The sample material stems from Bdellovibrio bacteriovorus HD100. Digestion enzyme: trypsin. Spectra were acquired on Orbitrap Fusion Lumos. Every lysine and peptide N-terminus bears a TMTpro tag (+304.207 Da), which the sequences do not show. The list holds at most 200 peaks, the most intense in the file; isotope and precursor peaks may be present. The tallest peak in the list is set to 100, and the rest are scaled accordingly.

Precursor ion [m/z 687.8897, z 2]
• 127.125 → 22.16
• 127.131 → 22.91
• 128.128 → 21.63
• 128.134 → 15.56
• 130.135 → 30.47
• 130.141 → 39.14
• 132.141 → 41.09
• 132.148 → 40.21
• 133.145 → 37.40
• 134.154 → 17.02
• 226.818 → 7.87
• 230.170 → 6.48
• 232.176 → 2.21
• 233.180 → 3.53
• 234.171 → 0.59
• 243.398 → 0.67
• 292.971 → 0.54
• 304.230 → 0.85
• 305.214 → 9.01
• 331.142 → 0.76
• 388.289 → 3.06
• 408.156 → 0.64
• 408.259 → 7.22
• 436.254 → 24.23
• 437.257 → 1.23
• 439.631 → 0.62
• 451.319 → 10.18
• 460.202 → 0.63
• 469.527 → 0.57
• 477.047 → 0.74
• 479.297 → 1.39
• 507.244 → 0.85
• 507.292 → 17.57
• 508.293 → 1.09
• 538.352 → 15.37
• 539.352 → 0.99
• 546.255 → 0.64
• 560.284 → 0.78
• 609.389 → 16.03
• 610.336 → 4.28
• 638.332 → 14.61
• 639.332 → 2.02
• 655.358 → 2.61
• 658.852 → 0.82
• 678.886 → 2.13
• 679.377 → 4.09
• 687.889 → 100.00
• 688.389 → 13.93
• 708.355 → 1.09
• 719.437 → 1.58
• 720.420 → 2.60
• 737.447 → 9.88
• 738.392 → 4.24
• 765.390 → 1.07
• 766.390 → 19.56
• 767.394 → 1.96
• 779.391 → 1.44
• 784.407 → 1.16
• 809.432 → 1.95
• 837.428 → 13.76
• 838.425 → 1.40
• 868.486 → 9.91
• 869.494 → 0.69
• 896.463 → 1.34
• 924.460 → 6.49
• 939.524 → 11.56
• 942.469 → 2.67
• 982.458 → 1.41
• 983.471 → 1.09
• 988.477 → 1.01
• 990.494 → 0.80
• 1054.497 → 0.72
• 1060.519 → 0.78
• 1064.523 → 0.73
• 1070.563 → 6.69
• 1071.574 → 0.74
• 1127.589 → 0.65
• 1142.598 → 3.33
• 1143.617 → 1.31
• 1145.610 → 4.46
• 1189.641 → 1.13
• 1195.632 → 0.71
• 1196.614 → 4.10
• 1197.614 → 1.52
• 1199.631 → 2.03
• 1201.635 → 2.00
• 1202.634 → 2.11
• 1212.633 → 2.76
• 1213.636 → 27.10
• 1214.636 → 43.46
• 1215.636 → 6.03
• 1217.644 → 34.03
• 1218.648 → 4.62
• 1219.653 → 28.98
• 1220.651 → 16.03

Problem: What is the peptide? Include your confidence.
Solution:
* MAMQASK | 0.99

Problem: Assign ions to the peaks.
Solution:
tag reporter	127.125
tag reporter	127.131
tag reporter	128.128
tag reporter	128.134
tag reporter	130.135
tag reporter	130.141
tag reporter	132.141
tag reporter	132.148
tag reporter	133.145
tag reporter	134.154
intact tag	305.214
internal-AMQ	331.142
a1+	408.259
b1+	436.254
b1+ isotope	437.257
y1+	451.319
a2+	479.297
b2+	507.292
b2+ isotope	508.293
y2+	538.352
y2+ isotope	539.352
y3+	609.389
a3+	610.336
b3+	638.332
b3+ isotope	639.332
prec-H2O++	678.886
prec-NH3++	679.377
prec++	687.889
prec++ isotope	688.389
y4-H2O+	719.437
y4-NH3+	720.420
y4+	737.447
a4+	738.392
b4+	766.390
b4+ isotope	767.394
a5+	809.432
b5+	837.428
b5+ isotope	838.425
y5+	868.486
y5+ isotope	869.494
a6+	896.463
b6+	924.460
y6+	939.524